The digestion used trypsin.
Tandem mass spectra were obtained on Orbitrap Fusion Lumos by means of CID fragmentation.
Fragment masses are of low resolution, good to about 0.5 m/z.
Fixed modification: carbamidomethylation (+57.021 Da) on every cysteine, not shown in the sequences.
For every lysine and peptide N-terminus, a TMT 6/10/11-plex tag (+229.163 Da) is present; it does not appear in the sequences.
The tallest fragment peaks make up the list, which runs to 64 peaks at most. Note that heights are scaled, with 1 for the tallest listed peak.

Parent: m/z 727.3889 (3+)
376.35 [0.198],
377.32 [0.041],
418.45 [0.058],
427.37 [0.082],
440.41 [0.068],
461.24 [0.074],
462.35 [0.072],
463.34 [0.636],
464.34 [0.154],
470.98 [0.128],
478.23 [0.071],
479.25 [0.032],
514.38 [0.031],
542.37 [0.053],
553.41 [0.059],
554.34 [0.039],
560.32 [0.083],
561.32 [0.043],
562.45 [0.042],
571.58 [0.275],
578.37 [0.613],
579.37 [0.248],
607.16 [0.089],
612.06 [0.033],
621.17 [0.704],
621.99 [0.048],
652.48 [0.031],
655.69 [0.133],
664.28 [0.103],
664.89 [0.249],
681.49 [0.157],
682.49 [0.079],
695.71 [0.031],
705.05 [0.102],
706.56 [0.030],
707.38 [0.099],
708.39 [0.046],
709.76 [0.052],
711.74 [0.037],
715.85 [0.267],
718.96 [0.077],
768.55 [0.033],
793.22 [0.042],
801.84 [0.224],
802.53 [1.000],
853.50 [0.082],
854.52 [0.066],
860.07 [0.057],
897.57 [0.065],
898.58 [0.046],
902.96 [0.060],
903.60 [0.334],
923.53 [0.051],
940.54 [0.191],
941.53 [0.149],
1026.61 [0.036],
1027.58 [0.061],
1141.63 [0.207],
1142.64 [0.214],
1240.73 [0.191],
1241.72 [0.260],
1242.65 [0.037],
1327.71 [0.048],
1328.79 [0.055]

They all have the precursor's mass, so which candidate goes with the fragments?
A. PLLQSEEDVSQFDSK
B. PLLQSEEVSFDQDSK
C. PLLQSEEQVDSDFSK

Best fit: A

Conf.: near certain
Peak assignments:
621.17,b(9)^2+
463.34,y(2)
578.37,y(3)
571.58,b(8)^2+
579.37,y(3) isotope
801.84,b(12)^2+
1141.63,b(8)
376.35,y(1)
940.54,y(6)
1240.73,b(9)
681.49,b(4)
464.34,y(2) isotope
470.98,y(6)^2+
664.28,b(10)^2+
560.32,y(3)-H2O
427.37,y(5)^2+
853.50,y(5)
682.49,b(4) isotope
440.41,b(2)
897.57,b(6)
902.96,b(14)^2+
553.41,b(3)
923.53,y(6)-NH3
1327.71,b(10)
898.58,b(6) isotope
377.32,y(1) isotope
1026.61,b(7)
768.55,b(5)